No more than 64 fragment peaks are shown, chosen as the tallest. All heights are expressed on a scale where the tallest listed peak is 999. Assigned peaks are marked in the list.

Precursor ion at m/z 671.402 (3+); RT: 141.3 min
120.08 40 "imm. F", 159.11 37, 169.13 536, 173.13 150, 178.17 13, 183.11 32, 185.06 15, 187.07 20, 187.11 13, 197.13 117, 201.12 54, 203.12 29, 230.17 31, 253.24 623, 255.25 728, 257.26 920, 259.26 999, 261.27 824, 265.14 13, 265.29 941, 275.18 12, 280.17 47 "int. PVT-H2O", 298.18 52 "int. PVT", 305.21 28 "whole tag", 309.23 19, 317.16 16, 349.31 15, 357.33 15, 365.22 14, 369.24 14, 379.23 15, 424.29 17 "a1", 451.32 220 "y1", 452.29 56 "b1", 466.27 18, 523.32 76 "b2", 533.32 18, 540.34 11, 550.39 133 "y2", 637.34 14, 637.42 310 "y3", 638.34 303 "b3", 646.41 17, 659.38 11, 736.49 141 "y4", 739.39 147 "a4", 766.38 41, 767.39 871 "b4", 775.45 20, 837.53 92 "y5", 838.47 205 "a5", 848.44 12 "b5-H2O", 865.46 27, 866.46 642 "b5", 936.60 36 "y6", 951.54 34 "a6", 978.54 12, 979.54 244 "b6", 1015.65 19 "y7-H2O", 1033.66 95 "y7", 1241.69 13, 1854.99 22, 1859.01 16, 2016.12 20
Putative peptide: [TMTpro]-FADEVIPVTVSVK[TMTpro], 99%
Elemental formula: C81[13C]14H156N16[15N]4O26
Calculated mass: 2011.1851 Da
Share of listed intensity explained: 37%
Bonds covered: 12 of 12
Source protein: Acetyl-CoA acetyltransferase, mitochondrial (Acat1, G3I0C8)
Neutral mass: 2011.184 Da

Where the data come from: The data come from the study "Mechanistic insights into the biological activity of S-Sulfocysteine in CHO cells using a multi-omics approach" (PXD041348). The sample was obtained from Cricetulus griseus. Sample conditions: run type: fraction series; strain: CHO-K1 GS; material: cells; extract: tryptic peptides, high pH reversed-phase fraction; fraction: fraction 3. The peptides result from digestion with trypsin. The instrument used was timsTOF Pro.